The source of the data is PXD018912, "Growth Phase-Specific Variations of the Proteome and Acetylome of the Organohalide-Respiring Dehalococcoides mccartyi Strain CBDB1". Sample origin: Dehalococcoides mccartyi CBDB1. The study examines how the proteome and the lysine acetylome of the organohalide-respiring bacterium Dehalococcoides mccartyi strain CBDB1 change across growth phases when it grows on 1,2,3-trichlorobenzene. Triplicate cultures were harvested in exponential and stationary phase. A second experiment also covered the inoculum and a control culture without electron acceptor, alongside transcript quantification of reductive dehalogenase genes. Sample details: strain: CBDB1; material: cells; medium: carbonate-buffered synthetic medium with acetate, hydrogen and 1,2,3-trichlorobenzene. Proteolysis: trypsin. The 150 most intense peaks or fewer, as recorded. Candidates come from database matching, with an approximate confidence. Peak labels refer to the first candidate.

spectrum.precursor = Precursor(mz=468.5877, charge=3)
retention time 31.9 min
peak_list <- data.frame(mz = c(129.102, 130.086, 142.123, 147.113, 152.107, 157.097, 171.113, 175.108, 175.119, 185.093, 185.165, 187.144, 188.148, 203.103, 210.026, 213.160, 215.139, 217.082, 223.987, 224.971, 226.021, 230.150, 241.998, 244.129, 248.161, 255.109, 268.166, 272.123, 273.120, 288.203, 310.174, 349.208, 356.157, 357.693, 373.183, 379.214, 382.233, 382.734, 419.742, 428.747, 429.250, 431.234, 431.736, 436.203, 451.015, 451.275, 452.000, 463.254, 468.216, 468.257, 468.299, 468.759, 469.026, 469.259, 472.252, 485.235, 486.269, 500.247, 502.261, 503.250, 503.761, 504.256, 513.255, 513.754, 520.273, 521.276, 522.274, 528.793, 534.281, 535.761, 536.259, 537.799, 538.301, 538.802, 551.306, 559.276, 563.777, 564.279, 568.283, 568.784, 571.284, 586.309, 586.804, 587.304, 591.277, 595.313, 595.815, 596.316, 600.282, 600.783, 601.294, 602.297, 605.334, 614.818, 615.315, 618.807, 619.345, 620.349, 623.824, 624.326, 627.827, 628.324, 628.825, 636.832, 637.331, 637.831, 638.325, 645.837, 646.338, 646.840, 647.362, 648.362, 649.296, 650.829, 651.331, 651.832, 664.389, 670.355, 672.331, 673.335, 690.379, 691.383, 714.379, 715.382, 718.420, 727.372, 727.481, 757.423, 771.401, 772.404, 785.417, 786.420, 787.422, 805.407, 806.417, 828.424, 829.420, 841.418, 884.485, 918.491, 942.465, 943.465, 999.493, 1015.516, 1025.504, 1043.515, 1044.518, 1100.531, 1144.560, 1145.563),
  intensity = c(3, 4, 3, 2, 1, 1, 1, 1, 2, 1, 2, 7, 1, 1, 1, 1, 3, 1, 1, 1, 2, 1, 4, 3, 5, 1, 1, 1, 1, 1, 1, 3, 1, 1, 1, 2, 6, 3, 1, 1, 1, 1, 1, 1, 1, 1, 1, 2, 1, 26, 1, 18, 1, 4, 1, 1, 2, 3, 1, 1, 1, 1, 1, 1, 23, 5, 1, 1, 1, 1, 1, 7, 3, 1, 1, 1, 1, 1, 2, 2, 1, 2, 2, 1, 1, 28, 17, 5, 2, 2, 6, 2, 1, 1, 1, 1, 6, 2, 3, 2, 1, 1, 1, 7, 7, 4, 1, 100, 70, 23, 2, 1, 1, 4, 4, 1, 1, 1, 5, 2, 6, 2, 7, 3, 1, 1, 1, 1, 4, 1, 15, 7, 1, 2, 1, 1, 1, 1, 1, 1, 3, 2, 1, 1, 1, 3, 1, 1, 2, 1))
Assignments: 147.11: y1 +K | 248.16: y2 +T | 349.21: y3 +T | 175.11: y3 2+ | 463.25: y4 +N | 520.27: y5 +G | 619.35: y6 +V | 310.17: y6 2+ | 690.38: y7 +A | 805.41: y8 +D | 918.49: y9 +L | 537.80: y10 2+ +R | 595.31: y11 2+ +D | 645.84: y12 2+ +T | 215.14: b2 +IT | 486.27: b4 +DR | 714.38: b6 +LD | 357.69: b6 2+ | 785.42: b7 +A | 884.49: b8 +V | 129.10: y1-H2O | 130.09: y1-NH3 | 230.15: y2-H2O | 502.26: y5-H2O | 503.25: y5-NH3 | 528.79: y10-H2O 2+ | 586.31: y11-H2O 2+ | 586.80: y11-NH3 2+ | 636.83: y12-H2O 2+ | 187.14: a2 | 757.42: a7 | 157.10: int(VG) | 171.11: int(AV) | 185.09: int(TT-H2O) | 203.10: int(TT) | 217.08: int(TD) | 255.11: int(GNT-H2O) | 273.12: int(GNT) | 373.18: int(TDR) | 500.25: int(DRLD) | 188.15: a2 M+1 | 521.28: y5 M+1 | 538.30: y10 2+ M+1 | 538.80: y10 2+ M+2 | 587.30: y11-NH3 2+ M+1 | 595.82: y11 2+ M+1 | 596.32: y11 2+ M+2 | 620.35: y6 M+1 | 637.33: y12-H2O 2+ M+1 | 637.83: y12-H2O 2+ M+2 | 646.34: y12 2+ M+1 | 646.84: y12 2+ M+2 | 691.38: y7 M+1 | 715.38: b6 M+1 | 786.42: b7 M+1 | 787.42: b7 M+2 | 806.42: y8 M+1
Suggested sequence: ITDRLDAVGNTTK
Certainty: near certain
Elemental formula: C58H102N18O22
Monoisotopic mass: 1402.7416 Da
Protein match: K(+)-insensitive pyrophosphate-energized proton pump (hppA, A0A916KMB5)
Position in protein: 463-475
Neutral mass: 1402.741 Da